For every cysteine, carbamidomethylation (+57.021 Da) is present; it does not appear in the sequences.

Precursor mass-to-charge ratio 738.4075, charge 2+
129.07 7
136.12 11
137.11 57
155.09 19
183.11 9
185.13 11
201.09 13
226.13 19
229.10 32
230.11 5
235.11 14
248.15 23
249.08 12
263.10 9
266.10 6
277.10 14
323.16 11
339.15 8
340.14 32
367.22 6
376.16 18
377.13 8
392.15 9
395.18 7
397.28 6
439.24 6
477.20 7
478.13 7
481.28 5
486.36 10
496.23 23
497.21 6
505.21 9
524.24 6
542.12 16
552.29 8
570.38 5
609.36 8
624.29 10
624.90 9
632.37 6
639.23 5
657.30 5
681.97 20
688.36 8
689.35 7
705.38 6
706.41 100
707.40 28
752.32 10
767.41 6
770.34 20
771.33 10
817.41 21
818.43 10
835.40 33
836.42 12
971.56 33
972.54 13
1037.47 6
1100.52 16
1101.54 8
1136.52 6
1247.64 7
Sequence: IDFEK[+8.0142]EPLGVNAK[+8.0142] (confident)
Mods: a heavy SILAC label on K5 and a heavy SILAC label on K13; Intensity explained: 70%; Protein: Cytoplasmic aconitate hydratase (ACO1, P21399); Taxon: Homo sapiens
Labelled peaks:
* 155.09 = y1
* 226.13 = y2
* 340.14 = y3
* 439.24 = y4
* 496.23 = y5
* 609.36 = y6
* 706.41 = y7
* 835.40 = y8
* 971.56 = y9
* 486.36 = y9++
* 1100.52 = y10
* 1247.64 = y11
* 681.97 = y12++
* 229.10 = b2
* 376.16 = b3
* 505.21 = b4
* 770.34 = b6
* 1037.47 = b9
* 1136.52 = b10
* 137.11 = y1-H2O
* 323.16 = y3-NH3
* 688.36 = y7-H2O
* 817.41 = y8-H2O
* 624.29 = b5-NH3
* 752.32 = b6-H2O
* 201.09 = a2
* 477.20 = a4
* 497.21 = y5 isotope
* 707.40 = y7 isotope
* 771.33 = b6 isotope
* 836.42 = y8 isotope
* 972.54 = y9 isotope
* 1101.54 = y10 isotope

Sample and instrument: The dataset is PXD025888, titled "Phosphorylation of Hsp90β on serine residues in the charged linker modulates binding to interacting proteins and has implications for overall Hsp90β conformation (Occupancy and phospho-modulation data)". Organism(s): Homo sapiens. Instrument | Orbitrap Fusion. Expect fragment mass errors of up to 0.5 m/z.